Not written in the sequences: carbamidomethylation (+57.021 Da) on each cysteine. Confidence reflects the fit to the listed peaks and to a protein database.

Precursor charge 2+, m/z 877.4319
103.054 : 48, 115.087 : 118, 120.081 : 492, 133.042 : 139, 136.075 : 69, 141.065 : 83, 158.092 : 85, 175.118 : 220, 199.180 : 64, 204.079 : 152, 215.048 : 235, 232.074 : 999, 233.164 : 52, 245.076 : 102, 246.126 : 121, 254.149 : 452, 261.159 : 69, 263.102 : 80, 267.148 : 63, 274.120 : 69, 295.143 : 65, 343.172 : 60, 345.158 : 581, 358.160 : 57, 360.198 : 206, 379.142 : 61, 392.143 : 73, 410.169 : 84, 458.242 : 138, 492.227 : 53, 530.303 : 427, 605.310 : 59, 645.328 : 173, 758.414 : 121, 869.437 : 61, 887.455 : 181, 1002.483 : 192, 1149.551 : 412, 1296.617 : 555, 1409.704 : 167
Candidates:
#1 ACLIFFDEIDAVGGAR - high
Mods: only the fixed ones
Mass error: -0.7 ppm
Matched intensity: 84%
Bonds covered: 11 of 15
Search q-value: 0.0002
Protein match: 26S proteasome regulatory subunit 7 (bma-rpt-1, A0A1U7F1I5)
Position in protein: 271-286
Observed mass: 1752.849 Da
Matched peaks:
175.118	y1
360.198	y4
530.303	y6
645.328	y7
758.414	y8
887.455	y9
1002.483	y10
1149.551	y11
1296.617	y12
1409.704	y13
232.074	b2
345.158	b3
458.242	b4
605.310	b5
158.092	y1-17
343.172	y4-17
869.437	y9-18
204.079	a2
233.164	internal-IF-28
245.076	internal-DE
246.126	internal-CL-28
261.159	internal-IF
263.102	internal-FD
267.148	internal-FF-28
274.120	internal-CL
295.143	internal-FF
358.160	internal-DEI
392.143	internal-FDE
410.169	internal-FFD
120.081	immonium F
133.042	immonium C(cam)

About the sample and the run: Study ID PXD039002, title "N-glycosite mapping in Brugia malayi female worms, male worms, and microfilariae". Organism(s): Brugia malayi. Recorded for this sample: material: whole worms; time: adult male; treatment: PNGase F deglycosylation in 18O water; extract: total tryptic peptides (no enrichment). Digestion enzyme: trypsin. The peptides were measured on Q Exactive.